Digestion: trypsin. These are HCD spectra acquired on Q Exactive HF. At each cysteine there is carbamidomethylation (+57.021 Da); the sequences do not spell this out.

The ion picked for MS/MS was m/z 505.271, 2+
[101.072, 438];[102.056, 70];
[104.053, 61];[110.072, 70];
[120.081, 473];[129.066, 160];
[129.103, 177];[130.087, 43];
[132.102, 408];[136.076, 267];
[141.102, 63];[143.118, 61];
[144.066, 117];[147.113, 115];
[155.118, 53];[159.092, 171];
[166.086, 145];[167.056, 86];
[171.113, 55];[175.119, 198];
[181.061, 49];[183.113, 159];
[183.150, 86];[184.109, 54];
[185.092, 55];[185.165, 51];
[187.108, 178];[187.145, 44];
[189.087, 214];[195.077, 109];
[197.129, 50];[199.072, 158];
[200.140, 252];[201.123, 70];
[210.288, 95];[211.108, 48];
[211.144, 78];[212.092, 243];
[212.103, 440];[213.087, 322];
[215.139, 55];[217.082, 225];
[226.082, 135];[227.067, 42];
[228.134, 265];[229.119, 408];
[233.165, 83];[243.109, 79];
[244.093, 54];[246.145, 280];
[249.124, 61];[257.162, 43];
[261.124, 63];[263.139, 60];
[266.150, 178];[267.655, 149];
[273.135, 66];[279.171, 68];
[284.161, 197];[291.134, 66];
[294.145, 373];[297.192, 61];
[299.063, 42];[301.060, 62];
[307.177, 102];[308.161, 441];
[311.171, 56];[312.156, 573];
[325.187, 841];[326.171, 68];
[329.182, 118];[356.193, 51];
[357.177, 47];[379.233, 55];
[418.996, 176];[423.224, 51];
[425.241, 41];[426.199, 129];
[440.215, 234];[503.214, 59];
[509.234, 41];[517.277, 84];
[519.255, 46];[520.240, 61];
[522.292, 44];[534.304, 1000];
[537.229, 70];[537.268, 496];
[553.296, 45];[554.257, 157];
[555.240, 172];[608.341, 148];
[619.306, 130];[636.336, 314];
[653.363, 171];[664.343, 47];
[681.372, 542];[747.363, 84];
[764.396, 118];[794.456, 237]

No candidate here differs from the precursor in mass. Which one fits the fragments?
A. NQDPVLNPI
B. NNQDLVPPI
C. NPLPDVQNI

The peptide is NPLPDVQNI (C). Ion matches (b and y): 3 for A, 1 for B and 7 for C.

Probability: 99%
Peak assignments:
325.187  b3
312.156  int(PDV)
537.268  b5
308.161  b3-NH3
212.103  b2
101.072  immonium Q
132.102  y1
229.119  y2-NH3
636.336  b6
246.145  y2
228.134  y2-H2O
440.215  int(PDVQ)
554.257  int(PDVQN)
608.341  a6
619.306  b6-NH3
764.396  b7
195.077  b2-NH3
307.177  b3-H2O
747.363  b7-NH3
326.171  int(LPD)
520.240  b5-NH3
297.192  a3
184.109  a2
423.224  int(PLPD)
356.193  y3-H2O
357.177  y3-NH3
519.255  b5-H2O
522.292  int(PLPDV)
425.241  int(LPDV)